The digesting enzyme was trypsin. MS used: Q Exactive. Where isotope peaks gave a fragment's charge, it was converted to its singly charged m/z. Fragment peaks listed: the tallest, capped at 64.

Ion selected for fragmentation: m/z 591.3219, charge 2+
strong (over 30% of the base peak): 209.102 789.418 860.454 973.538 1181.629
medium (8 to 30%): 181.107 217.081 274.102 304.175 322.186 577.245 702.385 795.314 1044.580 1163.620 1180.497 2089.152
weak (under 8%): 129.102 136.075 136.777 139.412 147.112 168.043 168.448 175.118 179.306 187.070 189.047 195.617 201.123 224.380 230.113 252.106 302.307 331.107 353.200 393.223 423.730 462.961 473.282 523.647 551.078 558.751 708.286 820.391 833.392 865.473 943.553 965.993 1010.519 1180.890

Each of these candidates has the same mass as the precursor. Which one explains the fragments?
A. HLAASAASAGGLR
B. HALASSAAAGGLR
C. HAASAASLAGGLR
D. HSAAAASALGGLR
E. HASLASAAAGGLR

B; HALASSAAAGGLR. Matched b and y fragment ions: 8 for A, 10 for B, 5 for C, 2 for D and 6 for E.

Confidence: 99%
Fragment assignments: 175.118 (y1), 181.107 (a2), 209.102 (b2), 230.113 (int SAA), 304.175 (b3-H2O), 322.186 (b3), 393.223 (b4), 473.282 (y5), 702.385 (y8), 789.418 (y9), 860.454 (y10), 973.538 (y11), 1044.580 (y12), 1181.629 (precursor)